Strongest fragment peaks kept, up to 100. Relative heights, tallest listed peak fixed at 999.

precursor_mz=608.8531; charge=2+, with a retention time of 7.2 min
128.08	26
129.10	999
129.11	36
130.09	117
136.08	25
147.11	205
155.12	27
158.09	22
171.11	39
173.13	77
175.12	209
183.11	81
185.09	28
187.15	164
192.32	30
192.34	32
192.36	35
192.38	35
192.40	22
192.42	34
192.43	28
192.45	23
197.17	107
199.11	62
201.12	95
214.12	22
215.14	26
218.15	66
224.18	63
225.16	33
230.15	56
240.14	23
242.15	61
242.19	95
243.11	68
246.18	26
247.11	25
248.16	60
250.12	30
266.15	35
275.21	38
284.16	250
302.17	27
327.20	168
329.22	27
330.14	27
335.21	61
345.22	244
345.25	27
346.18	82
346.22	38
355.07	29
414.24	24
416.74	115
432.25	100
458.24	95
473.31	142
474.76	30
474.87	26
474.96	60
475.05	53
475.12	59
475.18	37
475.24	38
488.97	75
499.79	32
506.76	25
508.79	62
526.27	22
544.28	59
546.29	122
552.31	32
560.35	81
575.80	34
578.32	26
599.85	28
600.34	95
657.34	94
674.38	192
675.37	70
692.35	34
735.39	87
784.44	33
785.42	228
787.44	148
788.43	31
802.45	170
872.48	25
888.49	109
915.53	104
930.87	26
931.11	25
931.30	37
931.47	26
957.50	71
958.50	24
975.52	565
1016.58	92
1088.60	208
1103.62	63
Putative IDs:
* LSTIQNSPTKK 99%
Modifications: none
Calculated monoisotopic mass: 1215.6823 Da
Mass error: +7.7 ppm
Cleavages seen: 9 of 10
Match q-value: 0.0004
From protein: Protein SLX4IP (SLX4IP, Q5VYV7)
Location: 390-400
Measured neutral mass: 1215.692 Da
Residues the ladder does not order: P8-T9
Peak annotations:
  147.11 y1+
  275.21 y2+
  473.31 y4+
  560.35 y5+
  674.38 y6+
  802.45 y7+
  915.53 y8+
  1016.58 y9+
  508.79 y9++
  1103.62 y10+
  552.31 y10++
  201.12 b2+
  302.17 b3+
  129.10 y1-H2O+
  130.09 y1-NH3+
  784.44 y7-H2O+
  785.42 y7-NH3+
  499.79 y9-H2O++
  183.11 b2-H2O+
  284.16 b3-H2O+
  173.13 a2+
  599.85 prec-H2O++
  600.34 prec-NH3++
  327.20 internal PTK
  330.14 internal QNS
  414.24 internal SPTK

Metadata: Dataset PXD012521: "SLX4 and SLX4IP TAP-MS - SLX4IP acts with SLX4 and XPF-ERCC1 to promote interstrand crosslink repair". Derived from Homo sapiens. Sample conditions: strain: HEK293T; material: cells; genotype: stable expression of C-terminal SFB-tagged SLX4IP; treatment: untreated; extract: tandem affinity purification (streptavidin and S-protein beads). Proteolysis: trypsin. Instrument and fragmentation method: Q Exactive, HCD.